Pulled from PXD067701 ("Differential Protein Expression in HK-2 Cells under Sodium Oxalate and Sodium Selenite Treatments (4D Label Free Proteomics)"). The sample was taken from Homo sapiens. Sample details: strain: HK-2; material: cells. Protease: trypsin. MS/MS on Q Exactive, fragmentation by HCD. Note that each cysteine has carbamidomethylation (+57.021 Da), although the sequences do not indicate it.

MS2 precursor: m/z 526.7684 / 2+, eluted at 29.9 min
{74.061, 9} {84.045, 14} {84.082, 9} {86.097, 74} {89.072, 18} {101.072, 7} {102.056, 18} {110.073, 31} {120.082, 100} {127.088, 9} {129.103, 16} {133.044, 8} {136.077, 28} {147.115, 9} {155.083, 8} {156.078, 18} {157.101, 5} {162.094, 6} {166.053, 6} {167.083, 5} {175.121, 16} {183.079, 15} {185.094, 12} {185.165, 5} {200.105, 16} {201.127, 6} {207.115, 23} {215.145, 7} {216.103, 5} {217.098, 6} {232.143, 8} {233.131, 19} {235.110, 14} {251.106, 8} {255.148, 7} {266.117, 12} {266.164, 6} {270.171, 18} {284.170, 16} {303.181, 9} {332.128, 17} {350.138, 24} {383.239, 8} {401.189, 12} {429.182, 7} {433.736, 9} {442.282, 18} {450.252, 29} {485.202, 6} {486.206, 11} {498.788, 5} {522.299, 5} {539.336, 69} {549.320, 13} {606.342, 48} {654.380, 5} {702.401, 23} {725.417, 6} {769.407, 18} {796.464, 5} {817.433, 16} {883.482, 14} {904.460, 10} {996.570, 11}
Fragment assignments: 175.12 is y1, 232.14 is y2, 303.18 is y3, 450.25 is y4, 549.32 is y5, 606.34 is y6, 769.41 is y7, 433.74 is y8^2, 266.12 is b3-H2O, 429.18 is b4-H2O, 486.21 is b5-H2O, 102.06 is a1, 84.05 is E-H2O immonium, 120.08 is F immonium, 136.08 is Y immonium
Plausible peptides: {"EGPYGVFAGR": 0.99}
Mods: none
Explained intensity: 33%
Backbone bonds with an ion: 8 of 9
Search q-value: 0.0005
Protein match: Membrane-associated progesterone receptor component 1 (PGRMC1, O00264)
Protein positions: 110-119
Protein's organism: Homo sapiens
Termini: one end was not made by the enzyme